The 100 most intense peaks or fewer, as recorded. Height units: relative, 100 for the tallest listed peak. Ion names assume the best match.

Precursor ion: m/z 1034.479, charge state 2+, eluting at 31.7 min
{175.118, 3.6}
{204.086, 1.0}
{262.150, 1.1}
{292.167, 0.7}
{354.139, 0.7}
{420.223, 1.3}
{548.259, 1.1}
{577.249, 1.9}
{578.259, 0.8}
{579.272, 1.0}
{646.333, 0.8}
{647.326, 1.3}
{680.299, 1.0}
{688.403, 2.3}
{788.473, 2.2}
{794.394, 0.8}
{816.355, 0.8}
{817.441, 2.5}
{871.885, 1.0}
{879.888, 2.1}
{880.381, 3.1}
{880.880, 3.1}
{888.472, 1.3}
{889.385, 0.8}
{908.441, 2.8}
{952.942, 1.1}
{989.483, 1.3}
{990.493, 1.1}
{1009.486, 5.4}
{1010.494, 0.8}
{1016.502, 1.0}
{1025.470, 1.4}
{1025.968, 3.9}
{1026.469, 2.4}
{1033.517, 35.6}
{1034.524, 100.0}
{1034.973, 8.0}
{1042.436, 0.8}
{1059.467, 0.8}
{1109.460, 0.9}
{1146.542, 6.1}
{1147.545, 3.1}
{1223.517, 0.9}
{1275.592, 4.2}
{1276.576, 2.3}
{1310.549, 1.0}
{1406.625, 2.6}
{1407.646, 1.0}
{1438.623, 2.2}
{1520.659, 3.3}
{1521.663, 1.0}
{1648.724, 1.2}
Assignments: 175.118 is y1 | 548.259 is y4 | 647.326 is y5 | 794.394 is y6 | 908.441 is y7 | 1009.486 is y8 | 1146.542 is y9 | 1275.592 is y10 | 1406.625 is y11 | 1520.659 is y12 | 1648.724 is y13 | 952.942 is y15++ | 292.167 is b2 | 420.223 is b3 | 1059.467 is b8 | 816.355 is y13-NH3++ | 879.888 is y14-H2O++ | 880.381 is y14-NH3++ | 1042.436 is b8-NH3 | 1025.470 is prec-H2O++ | 1025.968 is prec-NH3++ | 880.880 is y14-NH3++ iso1 | 1010.494 is y8 iso1 | 1026.469 is prec-NH3++ iso1 | 1147.545 is y9 iso1 | 1521.663 is y12 iso1
Hits:
- YKQQNMEHTNFVNC(+57.02)VR: confident, 99%
Mods: carbamidomethylation on C14
Calculated monoisotopic mass: 2066.9415 Da
Explained intensity: 25%
Backbone bonds with an ion: 13 of 15
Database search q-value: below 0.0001
Source protein: Actin-interacting protein 1 (DPMN_067176, A0A9D4BL51)
Protein positions: 182-197
Measured neutral mass: 2066.943 Da

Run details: The sample was prepared from Dreissena polymorpha. Protein digestion was performed with trypsin. Source instrument: Q Exactive.